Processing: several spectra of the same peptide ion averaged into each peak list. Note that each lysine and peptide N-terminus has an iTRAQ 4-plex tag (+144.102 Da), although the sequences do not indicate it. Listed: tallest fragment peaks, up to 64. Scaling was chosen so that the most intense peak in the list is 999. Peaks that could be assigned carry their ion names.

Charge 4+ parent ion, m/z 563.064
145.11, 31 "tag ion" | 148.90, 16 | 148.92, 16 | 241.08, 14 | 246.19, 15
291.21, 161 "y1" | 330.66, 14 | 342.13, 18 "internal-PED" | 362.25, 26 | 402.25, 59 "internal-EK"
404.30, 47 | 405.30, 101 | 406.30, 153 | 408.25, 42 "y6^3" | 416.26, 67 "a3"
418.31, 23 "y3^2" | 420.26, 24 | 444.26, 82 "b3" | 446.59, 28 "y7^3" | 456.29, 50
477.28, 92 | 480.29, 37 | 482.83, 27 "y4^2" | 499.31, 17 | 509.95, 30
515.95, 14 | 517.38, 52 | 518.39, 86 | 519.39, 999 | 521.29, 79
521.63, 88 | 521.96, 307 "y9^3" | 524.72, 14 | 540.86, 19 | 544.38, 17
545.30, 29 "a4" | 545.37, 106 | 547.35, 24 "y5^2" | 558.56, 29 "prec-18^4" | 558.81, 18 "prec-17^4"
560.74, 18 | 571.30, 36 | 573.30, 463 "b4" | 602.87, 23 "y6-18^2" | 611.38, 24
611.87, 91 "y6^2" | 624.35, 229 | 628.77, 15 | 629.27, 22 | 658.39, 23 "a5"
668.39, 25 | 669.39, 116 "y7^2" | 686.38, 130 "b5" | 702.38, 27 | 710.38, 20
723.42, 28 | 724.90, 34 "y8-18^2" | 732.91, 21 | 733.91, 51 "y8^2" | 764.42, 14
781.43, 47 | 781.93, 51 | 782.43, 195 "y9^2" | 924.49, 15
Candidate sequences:
- EGLELPEDEEEKKK: almost certain
Calculated monoisotopic mass: 2248.2286 Da; Bond coverage: 10 of 13; Order not shown by the fragments: E1-L3

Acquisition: Species sampled: Plasmodium falciparum. The fragments were produced by HCD.